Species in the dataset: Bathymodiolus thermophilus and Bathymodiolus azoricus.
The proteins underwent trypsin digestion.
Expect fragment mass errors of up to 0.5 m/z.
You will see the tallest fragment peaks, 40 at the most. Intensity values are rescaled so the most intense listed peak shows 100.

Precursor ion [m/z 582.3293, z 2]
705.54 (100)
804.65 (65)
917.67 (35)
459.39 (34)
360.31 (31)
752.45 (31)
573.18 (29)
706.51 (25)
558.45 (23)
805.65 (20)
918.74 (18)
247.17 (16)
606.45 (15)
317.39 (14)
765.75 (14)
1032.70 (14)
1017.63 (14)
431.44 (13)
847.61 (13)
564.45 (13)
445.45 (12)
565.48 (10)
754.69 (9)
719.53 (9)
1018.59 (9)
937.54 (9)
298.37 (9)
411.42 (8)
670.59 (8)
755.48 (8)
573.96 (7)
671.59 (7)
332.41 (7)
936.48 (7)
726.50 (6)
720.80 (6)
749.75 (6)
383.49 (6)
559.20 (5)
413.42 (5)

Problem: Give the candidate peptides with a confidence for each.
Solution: MDIVFIQGLK, 99%

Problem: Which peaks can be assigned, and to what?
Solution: 705.54 (y6); 804.65 (y7); 917.67 (y8); 459.39 (b4); 360.31 (b3); 706.51 (y6 iso1); 558.45 (y5); 805.65 (y7 iso1); 918.74 (y8 iso1); 247.17 (b2); 606.45 (b5); 317.39 (y3); 1032.70 (y9); 1017.63 (b9); 431.44 (a4); 847.61 (b7); 445.45 (y4); 719.53 (b6); 1018.59 (b9 iso1); 332.41 (a3)

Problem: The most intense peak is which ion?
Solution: The identity of the m/z 705.54 peak is y6: the last 6 residues (FIQGLK), charge 1+.

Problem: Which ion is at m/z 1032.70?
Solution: m/z 1032.70 is assigned as y9, that is, the last 9 residues (DIVFIQGLK), charge 1+.

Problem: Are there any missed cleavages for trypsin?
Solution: It has none.